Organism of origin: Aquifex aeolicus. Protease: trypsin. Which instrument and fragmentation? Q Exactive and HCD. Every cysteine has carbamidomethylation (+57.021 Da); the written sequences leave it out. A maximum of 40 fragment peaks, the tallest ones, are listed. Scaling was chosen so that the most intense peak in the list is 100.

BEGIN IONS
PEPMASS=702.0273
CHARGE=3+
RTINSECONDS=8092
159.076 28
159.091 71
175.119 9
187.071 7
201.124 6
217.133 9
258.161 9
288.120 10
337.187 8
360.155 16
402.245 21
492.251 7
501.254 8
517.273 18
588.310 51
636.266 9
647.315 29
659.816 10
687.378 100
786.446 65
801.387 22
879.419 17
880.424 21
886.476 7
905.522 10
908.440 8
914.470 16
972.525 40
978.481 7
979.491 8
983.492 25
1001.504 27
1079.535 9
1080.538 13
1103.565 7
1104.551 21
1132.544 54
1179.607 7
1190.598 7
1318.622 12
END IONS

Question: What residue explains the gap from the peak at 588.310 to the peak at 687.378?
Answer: It works out to 99.068, which fits valine (V) (residue mass 99.068).

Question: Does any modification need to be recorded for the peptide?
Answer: No, none to report.

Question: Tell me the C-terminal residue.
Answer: The residue is arginine (R).

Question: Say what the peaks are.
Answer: 175.119 = y1, 402.245 = y3, 517.273 = y4, 588.310 = y5, 687.378 = y6, 786.446 = y7, 972.525 = y8, 1103.565 = y9, 1190.598 = y10, 647.315 = b5, 801.387 = b7, 914.470 = b8, 1001.504 = b9, 501.254 = b9 2+, 1132.544 = b10, 1318.622 = b11, 659.816 = b11 2+, 983.492 = b9-H2O, 492.251 = b9-H2O 2+, 886.476 = a8, 1104.551 = a10, 159.076 = int AD-CO, 187.071 = int AD, 201.124 = int LS, 159.091 = Imm-W

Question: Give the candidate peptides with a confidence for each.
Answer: DRVFEPGLSMWVVADNIR
Conf.: 0.99
Also possible: n/a

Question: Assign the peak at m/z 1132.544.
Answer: Ion b10 is the peak at m/z 1132.544: the first 10 residues (DRVFEPGLSM), charge 1+.